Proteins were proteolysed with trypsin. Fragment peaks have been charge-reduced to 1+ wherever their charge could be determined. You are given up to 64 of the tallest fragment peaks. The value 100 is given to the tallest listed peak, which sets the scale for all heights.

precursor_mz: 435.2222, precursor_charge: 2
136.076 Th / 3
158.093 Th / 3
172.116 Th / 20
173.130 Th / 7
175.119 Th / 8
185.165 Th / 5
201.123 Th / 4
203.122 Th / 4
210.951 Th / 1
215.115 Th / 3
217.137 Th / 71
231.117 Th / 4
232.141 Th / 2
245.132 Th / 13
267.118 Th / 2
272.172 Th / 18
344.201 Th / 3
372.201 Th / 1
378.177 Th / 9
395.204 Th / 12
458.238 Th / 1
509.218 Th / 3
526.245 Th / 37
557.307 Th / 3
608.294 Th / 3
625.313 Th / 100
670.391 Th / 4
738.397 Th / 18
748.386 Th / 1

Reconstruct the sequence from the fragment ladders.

Precursor: m/z 435.2222; charge: 2+; neutral mass: 868.430 Da.

We read the y series from the C-terminus, starting from water plus a proton (19.018):
y1 175.119: +156.101 = R
y2 232.141: +57.022 = G
y3 395.204: +163.063 = Y
y4 526.245: +131.041 = M
y5 625.313: +99.068 = V
y6 738.397: +113.084 = L/I
Last y ion to whole peptide (MH+): 131.04 = M

b-ion ladder, read starting at the N-terminus, from a single proton (1.007):
b2 245.132: +244.125 = a gap that could be F + P, or L/I + M
b3 344.201: +99.069 = V

So the match is MIVMYGR, and its mass works out to 868.430 Da. Note that the steps do not separate L from I.

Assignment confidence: near certain
Matched peaks:
175.119 y1
232.141 y2
395.204 y3
526.245 y4
625.313 y5
738.397 y6
245.132 b2
344.201 b3
158.093 y1-NH3
215.115 y2-NH3
378.177 y3-NH3
509.218 y4-NH3
217.137 a2
203.122 internal VM-CO
231.117 internal VM
136.076 imm(Y)